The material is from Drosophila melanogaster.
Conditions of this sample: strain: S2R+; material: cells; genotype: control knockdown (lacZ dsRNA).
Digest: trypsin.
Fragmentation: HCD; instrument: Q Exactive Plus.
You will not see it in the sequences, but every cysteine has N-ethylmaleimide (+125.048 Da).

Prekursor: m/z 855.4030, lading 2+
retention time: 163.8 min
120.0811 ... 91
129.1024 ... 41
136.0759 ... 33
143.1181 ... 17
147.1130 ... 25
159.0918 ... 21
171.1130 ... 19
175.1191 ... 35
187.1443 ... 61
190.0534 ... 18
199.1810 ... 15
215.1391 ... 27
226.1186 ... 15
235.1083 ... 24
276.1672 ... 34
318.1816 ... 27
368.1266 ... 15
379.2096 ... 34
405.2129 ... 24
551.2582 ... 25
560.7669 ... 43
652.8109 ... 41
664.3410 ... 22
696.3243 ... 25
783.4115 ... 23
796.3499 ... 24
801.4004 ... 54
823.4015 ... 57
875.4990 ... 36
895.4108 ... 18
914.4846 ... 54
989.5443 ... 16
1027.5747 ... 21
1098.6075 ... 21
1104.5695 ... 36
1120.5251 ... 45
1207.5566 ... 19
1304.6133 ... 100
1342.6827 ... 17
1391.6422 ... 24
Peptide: M(+15.99)GYDEAIIHLGDFGR
How sure: 99%
Formula: C75H112N20O24S | Share of listed intensity explained: 37% | Bond coverage: 9 of 14 | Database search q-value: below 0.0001 | Source protein: Organic cation transporter-like protein (Orct2, Q95R48) | Measured neutral mass: 1708.791 Da
Peak annotations: imm. F (120.0811); imm. Y (136.0759); y1 (175.1191); b3 (368.1266); y3 (379.2096); y5 (551.2582); y6 (664.3410); y7 (801.4004); parent-64^2+ (823.4015); y8 (914.4846); y9 (1027.5747); y10 (1098.6075); y12 (1342.6827)
Looks chimeric with: GLFSPSPQVFEEDTR [z=2] - b2 (171.1130); y2 (276.1672); b3 (318.1816); b4 (405.2129); y6 (796.3499); y7 (895.4108); y9 (1120.5251); y10 (1207.5566); y11 (1304.6133); y12 (1391.6422)